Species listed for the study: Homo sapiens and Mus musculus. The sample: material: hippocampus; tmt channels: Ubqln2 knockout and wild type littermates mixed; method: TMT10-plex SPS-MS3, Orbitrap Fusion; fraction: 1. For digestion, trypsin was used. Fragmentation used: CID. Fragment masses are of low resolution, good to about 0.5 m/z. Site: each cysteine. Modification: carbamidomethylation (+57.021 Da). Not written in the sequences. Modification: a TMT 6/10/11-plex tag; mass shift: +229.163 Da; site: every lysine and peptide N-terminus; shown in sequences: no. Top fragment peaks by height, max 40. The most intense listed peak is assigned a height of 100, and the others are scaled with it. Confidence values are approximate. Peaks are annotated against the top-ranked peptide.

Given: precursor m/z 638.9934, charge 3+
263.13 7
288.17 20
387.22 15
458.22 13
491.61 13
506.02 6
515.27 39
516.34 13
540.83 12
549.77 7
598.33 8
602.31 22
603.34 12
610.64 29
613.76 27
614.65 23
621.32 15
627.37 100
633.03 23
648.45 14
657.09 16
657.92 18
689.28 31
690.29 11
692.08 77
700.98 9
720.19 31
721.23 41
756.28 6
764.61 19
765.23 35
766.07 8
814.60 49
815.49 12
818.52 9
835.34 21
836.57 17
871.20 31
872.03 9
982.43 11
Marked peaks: y2 +LR = 288.17, y3 +V = 387.22, y4 +A = 458.22, y5 +G = 515.27, y6 +S = 602.31, y7 +S = 689.28, y10++ +FDE = 540.83, y11++ +D = 598.33, b2 +FE = 506.02, b5 +TID = 835.34, b6 +F = 982.43, b8++ +DE = 613.76, b10++ +SS = 700.98, b12++ +GA = 765.23, b13++ +V = 814.60, b14++ +L = 871.20, b9-H2O++ = 648.45, b10-H2O++ = 692.08, b11-H2O++ or b4 = 720.19, precursor-H2O+++ = 633.03, y5 isotope = 516.34, y7 isotope = 690.29
Assignment: FETIDFDESSGAVLR
How sure: near certain
Modifications: only the fixed ones
Elemental formula: C82[13C]4H132N19[15N]O29
Theoretical neutral mass: 1913.9574 Da
Matched intensity: 59%
Protein match: Receptor-type tyrosine-protein phosphatase S (Ptprs, B0V2N1)
Position in protein: 78-92
Observed mass: 1913.958 Da